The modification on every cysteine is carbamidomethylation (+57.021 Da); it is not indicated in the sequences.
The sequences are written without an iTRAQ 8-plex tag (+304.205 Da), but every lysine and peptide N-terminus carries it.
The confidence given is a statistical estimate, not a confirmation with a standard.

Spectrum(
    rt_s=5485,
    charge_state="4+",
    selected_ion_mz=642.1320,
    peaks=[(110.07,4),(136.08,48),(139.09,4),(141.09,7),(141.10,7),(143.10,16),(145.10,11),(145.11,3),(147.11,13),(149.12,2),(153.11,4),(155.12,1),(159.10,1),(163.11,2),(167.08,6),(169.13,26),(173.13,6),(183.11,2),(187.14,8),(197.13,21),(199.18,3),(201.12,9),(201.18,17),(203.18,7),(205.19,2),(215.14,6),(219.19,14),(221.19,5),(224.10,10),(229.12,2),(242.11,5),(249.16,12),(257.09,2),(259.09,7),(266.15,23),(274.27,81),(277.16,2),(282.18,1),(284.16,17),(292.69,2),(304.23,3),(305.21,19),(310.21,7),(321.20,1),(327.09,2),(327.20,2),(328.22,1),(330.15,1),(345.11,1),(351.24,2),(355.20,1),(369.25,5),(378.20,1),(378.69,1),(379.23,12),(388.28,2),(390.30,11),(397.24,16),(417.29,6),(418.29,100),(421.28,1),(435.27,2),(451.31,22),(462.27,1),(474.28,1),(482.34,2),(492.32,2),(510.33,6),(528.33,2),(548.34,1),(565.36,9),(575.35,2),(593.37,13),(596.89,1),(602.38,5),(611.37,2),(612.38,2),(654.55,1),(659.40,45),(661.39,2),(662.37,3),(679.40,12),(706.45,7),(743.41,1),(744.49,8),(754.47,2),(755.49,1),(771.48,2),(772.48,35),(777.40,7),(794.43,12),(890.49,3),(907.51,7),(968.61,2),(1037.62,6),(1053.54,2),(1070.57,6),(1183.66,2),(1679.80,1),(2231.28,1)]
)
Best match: LPSGLPVSLLTLYLDNNK
Match confidence: 99%
Could also be: none in contention
PTMs: only the fixed ones
Chemical formula: C104[13C]14H197N27[15N]2O33
Precursor error: -1.9 ppm
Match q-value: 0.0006
Taxon: Homo sapiens
Matched peaks:
b1: 418.29
Y immonium: 136.08
b4: 659.40
b5: 772.48
internal PVS-H2O: 266.15
y1: 451.31
tag ion: 305.21
internal PVS: 284.16
internal LPVS: 397.24
y3: 679.40
y4: 794.43
a1: 390.30
internal PSG-H2O: 224.10
y2: 565.36
a5: 744.49
internal LPV: 310.21
y5: 907.51
y4-NH3: 777.40
internal PVSLL: 510.33
y6: 1070.57
b8-H2O: 1037.62
internal PSG: 242.11
b3: 602.38
y3-NH3: 662.37
y5-NH3: 890.49
y7: 1183.66
y3-H2O: 661.39
y6-NH3: 1053.54
b7: 968.61
internal PVSLLT: 611.37
b5-H2O: 754.47
internal LLT: 328.22
internal PSGL: 355.20
y2-NH3: 548.34
internal TLY: 378.20

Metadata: Sample species: Homo sapiens. Conditions of this sample: material: uterosacral ligament connective tissue. Proteins were subjected to digestion with trypsin. Data acquired on Q Exactive.